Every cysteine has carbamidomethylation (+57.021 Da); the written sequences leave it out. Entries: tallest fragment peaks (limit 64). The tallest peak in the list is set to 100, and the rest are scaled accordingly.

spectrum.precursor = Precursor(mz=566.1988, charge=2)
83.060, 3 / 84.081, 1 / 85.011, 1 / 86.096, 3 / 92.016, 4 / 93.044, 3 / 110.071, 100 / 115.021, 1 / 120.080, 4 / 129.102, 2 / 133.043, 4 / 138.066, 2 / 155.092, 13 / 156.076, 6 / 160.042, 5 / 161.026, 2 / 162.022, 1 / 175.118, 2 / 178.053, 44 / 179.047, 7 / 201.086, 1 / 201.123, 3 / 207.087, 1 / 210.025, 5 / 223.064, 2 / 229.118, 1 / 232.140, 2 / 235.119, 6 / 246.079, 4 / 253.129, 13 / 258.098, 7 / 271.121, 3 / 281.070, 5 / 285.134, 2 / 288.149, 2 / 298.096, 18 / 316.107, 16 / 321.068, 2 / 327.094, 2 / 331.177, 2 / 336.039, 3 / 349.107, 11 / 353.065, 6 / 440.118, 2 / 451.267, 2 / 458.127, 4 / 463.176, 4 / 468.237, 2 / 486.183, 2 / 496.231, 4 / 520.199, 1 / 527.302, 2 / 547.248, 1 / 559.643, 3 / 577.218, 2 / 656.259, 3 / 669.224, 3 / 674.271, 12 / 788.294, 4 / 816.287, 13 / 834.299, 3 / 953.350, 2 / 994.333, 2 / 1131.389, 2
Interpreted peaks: [(179.047, "y1+ +C"), (316.107, "y2+ +H"), (463.176, "y3+ +F"), (520.199, "y4+ +G"), (577.218, "y5+ +G"), (674.271, "y6+ +P"), (834.299, "y7+ +C"), (994.333, "y8+ +C"), (298.096, "b2+ +HC"), (458.127, "b3+ +C"), (669.224, "b6+ +PGG"), (816.287, "b7+ +F"), (953.350, "b8+ +H"), (440.118, "b3-H2O+"), (788.294, "a7+"), (1131.389, "p+"), (285.134, "int(FH)"), (321.068, "int(CC)"), (496.231, "int(PGGFH)"), (110.071, "immonium H"), (120.080, "immonium F"), (133.043, "immonium C(cam)")]
Sequences that fit:
1. HCCPGGFHC - 99%
Modifications: only the fixed ones
Chemical formula: C45H62N16O13S3
Monoisotopic mass: 1130.3844 Da
Precursor mass error: -1.2 ppm
Share of listed intensity explained: 53%
Bonds covered: 8 of 8
Taxon: Mus musculus
Measured neutral mass: 1130.383 Da
Specificity: one end was not made by the enzyme

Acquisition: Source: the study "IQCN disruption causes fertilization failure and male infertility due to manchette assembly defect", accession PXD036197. Sample origin: Mus musculus. Conditions of this sample: strain: C57BL/6J; material: testis; time: 8 weeks of age; extract: calmodulin immunoprecipitation eluate. Cleaved with trypsin. The instrument used was Q Exactive HF. The peak lists were processed by MaxQuant, which moves fragments of known charge to their 1+ m/z.